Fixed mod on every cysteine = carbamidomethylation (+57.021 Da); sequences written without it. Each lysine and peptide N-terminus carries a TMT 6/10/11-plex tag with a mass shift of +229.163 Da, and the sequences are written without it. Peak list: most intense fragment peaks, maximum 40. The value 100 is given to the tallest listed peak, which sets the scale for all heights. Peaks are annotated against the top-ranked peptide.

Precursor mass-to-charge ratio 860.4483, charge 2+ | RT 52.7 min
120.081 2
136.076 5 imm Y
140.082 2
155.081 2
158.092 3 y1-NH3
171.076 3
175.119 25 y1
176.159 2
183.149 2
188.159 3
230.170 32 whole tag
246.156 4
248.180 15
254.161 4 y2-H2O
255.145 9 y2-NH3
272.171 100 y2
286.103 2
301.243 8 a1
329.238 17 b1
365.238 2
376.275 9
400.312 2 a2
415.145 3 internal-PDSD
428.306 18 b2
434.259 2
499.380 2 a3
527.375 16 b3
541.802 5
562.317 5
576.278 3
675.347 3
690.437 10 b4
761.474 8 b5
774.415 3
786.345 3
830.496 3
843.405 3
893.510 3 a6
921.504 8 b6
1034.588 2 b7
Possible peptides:
#1 VVVYACLPDSDPR - 0.99
Modifications: only the fixed ones | Formula: C73[13C]4H123N18[15N]O23S | Mass error: -2.6 ppm | Bond coverage: 9 of 12 | Source protein: Hemocyanin type 1 (A0A7R6RYX0) | Residues: 335-347 | Precursor neutral mass: 1718.882 Da | Peptide ends: one end was not made by the enzyme

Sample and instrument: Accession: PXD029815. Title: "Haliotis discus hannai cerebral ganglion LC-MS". Sample source (organism): Haliotis discus hannai. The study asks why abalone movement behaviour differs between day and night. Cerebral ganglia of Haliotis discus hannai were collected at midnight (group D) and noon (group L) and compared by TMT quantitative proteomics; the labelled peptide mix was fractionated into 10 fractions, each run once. The sample: run type: fraction series; material: cerebral ganglion; time of day: 00:00 (group D) and 12:00 (group L) mixed in TMT set. Protease for the digest: trypsin. The spectra come from LTQ FT, and fragmentation was by HCD.